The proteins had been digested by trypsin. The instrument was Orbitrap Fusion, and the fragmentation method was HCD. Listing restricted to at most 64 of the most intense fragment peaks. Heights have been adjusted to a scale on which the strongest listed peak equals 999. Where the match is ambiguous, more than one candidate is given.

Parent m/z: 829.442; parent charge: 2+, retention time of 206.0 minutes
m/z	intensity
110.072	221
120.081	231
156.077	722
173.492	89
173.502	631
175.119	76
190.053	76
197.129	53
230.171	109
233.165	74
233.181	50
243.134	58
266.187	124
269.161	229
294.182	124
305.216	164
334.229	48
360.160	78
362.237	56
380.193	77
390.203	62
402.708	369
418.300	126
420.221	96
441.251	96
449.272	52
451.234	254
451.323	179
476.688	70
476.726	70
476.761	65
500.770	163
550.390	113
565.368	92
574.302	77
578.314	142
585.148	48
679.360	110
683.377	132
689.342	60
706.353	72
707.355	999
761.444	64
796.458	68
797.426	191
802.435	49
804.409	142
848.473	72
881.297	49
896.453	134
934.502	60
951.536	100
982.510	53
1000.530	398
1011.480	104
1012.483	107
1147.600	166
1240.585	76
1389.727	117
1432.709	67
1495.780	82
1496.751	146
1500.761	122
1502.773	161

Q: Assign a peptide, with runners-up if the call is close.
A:
#1 (+304.21)-GSEEPPVFLEIH - almost certain, 99%

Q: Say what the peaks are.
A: 156.077 y1 | 269.161 y2 | 951.536 y8 | 362.237 b1 | 449.272 b2 | 578.314 b3 | 707.355 b4 | 804.409 b5 | 1000.530 b7 | 1147.600 b8 | 1389.727 b10 | 380.193 y3-H2O | 689.342 b4-H2O | 679.360 a4 | 197.129 int. PV | 243.134 int. LE | 294.182 int. PPV | 390.203 int. FLE | 441.251 int. PPVF | 683.377 int. PPVFLE | 110.072 imm. H | 120.081 imm. F | 305.216 whole tag

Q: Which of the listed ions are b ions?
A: b1, b2, b3, b4, b5, b7, b8 and b10.